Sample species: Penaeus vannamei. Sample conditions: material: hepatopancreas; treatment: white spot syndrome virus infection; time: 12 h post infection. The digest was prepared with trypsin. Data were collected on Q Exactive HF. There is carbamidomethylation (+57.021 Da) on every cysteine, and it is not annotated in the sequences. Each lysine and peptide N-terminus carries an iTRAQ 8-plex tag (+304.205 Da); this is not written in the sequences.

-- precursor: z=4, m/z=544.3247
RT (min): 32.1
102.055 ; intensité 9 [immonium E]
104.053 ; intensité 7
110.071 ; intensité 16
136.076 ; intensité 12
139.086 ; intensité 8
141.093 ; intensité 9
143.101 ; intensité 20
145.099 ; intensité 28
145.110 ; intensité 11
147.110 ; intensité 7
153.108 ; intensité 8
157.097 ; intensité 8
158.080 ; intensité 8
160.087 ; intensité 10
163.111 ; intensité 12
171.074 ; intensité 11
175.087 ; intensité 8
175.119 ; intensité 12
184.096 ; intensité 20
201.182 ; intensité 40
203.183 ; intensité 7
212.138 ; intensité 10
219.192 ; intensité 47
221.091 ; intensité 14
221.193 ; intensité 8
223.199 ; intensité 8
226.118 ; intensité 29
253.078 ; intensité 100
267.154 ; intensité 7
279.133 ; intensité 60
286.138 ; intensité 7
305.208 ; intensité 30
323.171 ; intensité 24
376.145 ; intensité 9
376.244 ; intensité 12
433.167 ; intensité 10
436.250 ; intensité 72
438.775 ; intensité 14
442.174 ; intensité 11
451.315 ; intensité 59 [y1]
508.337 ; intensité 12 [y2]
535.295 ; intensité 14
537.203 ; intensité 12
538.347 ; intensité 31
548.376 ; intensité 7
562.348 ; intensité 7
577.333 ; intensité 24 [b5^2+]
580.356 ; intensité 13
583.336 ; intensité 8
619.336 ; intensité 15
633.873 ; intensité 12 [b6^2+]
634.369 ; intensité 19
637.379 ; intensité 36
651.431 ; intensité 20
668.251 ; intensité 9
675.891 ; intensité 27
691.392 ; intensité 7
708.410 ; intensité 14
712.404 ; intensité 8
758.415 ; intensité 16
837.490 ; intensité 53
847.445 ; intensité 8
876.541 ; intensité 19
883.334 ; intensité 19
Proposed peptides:
- SAEKELVAETGK: 70%